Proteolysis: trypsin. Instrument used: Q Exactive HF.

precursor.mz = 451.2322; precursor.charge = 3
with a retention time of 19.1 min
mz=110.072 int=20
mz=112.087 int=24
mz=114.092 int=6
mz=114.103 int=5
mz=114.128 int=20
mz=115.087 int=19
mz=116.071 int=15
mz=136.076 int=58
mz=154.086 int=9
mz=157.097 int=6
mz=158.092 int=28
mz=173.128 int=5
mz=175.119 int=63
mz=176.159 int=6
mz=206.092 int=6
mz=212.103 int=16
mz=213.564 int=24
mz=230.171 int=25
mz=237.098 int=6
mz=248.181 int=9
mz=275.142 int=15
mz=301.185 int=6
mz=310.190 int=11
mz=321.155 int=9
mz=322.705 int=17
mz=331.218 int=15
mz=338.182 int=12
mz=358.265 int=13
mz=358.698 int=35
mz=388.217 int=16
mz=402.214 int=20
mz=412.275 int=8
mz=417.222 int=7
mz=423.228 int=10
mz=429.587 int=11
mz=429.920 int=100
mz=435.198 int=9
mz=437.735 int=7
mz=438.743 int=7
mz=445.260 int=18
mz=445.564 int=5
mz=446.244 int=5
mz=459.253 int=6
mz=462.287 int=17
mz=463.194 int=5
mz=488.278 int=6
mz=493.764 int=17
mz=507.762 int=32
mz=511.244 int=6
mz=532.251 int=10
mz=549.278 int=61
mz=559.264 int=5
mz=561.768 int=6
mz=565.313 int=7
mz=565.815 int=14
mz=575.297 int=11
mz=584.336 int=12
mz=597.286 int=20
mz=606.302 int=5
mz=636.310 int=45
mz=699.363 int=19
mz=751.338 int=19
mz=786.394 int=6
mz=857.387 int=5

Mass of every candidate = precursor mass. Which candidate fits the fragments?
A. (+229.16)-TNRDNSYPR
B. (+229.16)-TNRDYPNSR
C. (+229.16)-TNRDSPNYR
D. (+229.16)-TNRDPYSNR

Pick C, (+229.16)-TNRDSPNYR. Matches (b and y ions) = 9 for A, 8 for B, 13 for C and 8 for D.

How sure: high, 99%
Labelled peaks:
175.119,y1
338.182,y2
549.278,y4
275.142,y4++
636.310,y5
751.338,y6
511.244,y8++
331.218,b1
445.260,b2
301.185,b3++
358.698,b4++
402.214,b5++
507.762,b7++
158.092,y1-NH3
321.155,y2-NH3
435.198,y3-NH3
532.251,y4-NH3
584.336,b3-NH3
699.363,b4-NH3
786.394,b5-NH3
445.564,prec-NH3+++
212.103,int. PN
112.087,Imm-R-NH3
136.076,Imm-Y
230.171,whole tag